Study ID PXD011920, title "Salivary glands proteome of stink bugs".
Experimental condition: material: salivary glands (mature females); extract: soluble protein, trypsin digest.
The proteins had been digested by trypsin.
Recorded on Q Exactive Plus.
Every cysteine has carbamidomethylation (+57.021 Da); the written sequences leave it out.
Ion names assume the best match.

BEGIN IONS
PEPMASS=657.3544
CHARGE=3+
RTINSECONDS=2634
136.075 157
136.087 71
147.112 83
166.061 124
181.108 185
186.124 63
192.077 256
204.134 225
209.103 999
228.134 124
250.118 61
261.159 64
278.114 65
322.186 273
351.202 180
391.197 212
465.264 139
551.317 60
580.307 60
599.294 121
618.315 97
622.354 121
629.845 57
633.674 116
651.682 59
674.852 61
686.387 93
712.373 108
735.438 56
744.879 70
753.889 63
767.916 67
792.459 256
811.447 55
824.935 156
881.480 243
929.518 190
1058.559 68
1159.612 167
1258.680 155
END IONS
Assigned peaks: 136.075 is imm. Y, 147.112 is y1+, 181.108 is a2+, 186.124 is y2-H2O+, 204.134 is y2+, 209.103 is b2+, 228.134 is int(IN), 250.118 is int(NY-CO), 261.159 is int(LF), 278.114 is int(NY), 322.186 is b3+, 351.202 is y3+, 391.197 is int(INY), 465.264 is y9++, 551.317 is y5+, 580.307 is y11++, 599.294 is b5+, 618.315 is b11++, 622.354 is y6+, 629.845 is y12++, 633.674 is y17+++, 651.682 is precursor-NH3+++, 674.852 is b12++, 686.387 is y13++, 712.373 is b6+, 735.438 is y7+, 744.879 is b14-H2O++, 753.889 is b14++, 767.916 is y14++, 792.459 is y8+, 811.447 is b7+, 824.935 is y15++, 881.480 is y16++, 929.518 is y9+, 1058.559 is y10+, 1159.612 is y11+, 1258.680 is y12+
Possible peptides: {"AHINYIVTEHGIASLFGK": "99%"}
Elemental formula: C91H140N24O25; Error: -0.4 ppm; Share of listed intensity explained: 92%; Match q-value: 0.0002